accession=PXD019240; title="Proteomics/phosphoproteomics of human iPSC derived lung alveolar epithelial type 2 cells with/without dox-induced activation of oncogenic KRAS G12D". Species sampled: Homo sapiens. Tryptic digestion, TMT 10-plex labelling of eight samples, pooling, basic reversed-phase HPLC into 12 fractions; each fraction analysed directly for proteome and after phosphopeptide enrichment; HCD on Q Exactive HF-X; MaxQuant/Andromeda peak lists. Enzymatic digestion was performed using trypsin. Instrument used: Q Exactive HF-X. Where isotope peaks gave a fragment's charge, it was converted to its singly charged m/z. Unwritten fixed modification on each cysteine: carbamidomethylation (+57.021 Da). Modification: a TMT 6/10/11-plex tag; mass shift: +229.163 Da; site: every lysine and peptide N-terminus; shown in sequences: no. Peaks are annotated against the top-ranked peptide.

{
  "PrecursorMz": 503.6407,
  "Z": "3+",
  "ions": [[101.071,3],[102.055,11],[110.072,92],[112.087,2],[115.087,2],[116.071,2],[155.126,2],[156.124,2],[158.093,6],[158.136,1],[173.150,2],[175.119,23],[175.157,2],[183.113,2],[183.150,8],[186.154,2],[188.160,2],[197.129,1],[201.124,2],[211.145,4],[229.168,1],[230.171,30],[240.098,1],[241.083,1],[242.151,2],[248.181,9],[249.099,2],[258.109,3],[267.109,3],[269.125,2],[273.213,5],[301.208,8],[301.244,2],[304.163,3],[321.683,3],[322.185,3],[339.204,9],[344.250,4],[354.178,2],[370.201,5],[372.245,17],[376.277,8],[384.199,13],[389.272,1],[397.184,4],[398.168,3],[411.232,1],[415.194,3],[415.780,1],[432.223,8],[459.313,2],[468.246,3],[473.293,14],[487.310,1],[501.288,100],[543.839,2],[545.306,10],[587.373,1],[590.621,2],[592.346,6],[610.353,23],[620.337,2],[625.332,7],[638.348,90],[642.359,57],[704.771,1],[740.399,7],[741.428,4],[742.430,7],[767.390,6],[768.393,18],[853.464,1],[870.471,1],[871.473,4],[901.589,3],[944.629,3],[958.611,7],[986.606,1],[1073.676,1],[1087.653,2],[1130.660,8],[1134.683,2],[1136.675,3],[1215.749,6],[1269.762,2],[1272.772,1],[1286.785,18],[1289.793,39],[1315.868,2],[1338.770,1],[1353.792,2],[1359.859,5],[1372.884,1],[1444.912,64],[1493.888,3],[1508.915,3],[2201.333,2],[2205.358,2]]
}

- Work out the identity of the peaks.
  * 376.277 = y1
* 301.208 = b1
* 372.245 = b2
* 501.288 = b3
* 986.606 = b5
* 459.313 = y2-CH4SO
* 587.373 = y3-CH4SO
* 944.629 = y4-CH4SO
* 1073.676 = y5-CH4SO
* 273.213 = a1
* 344.250 = a2
* 473.293 = a3
* 958.611 = a5
* 1508.915 = prec
* 101.071 = Imm-Q
* 102.055 = Imm-E
* 230.171 = intact tag

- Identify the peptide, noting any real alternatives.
  AAEKQM(+15.99)K, probability 0.95

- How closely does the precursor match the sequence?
  Error +0.1 ppm vs. calculated m/z 503.6406.